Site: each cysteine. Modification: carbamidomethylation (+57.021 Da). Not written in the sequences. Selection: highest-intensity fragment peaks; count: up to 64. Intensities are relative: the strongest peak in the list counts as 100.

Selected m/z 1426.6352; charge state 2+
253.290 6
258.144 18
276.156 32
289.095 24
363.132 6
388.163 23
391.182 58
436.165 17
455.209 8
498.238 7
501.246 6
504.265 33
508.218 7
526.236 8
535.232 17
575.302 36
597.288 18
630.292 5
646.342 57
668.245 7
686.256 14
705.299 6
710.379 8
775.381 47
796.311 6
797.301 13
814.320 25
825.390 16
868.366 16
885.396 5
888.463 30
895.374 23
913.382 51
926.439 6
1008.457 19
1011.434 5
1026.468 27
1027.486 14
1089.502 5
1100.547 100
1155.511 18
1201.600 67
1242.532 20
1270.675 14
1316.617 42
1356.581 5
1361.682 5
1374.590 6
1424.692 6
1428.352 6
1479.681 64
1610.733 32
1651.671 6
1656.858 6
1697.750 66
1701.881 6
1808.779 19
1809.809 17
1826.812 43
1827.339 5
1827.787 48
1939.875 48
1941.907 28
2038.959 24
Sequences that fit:
1. AGSYFCQVIESMYDTPDIEAAIDEK - 99%
Mods: only the fixed ones
Intensity explained: 82%
Bonds covered: 18 of 24
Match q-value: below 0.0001
Source protein: Uncharacterized protein (NEMVEDRAFT_v1g245614, A7SJ78)
Location: 131-155
Order not shown by the fragments: A1-F5, P16-D17, E24-K25
Peak identities: y(2)-H2O (258.144), y(2) (276.156), internal-CQ (289.095), internal-CQV (388.163), y(3) (391.182), internal-FCQ (436.165), internal-PDIE (455.209), internal-CQVI (501.246), y(4) (504.265), b(5)-H2O (508.218), b(5) (526.236), internal-FCQV (535.232), y(5) (575.302), internal-PDIEAA (597.288), y(6) (646.342), b(6)-H2O (668.245), b(6) (686.256), y(7) (775.381), b(7)-H2O (796.311), b(7)-NH3 (797.301), b(7) (814.320), a(8) (885.396), y(8) (888.463), b(8)-H2O (895.374), b(8) (913.382), b(9)-H2O (1008.457), b(9) (1026.468), y(10) (1100.547), b(10) (1155.511), y(11) (1201.600), b(11) (1242.532), y(12) (1316.617), y(13) (1479.681), y(14) (1610.733), b(14) (1651.671), y(15) (1697.750), y(16)-H2O (1808.779), y(16) (1826.812), y(17) (1939.875), y(18) (2038.959)

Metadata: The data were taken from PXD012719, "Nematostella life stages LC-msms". Sample species: Nematostella vectensis. Digestion: trypsin. Instrument: Q Exactive (fragmentation by HCD).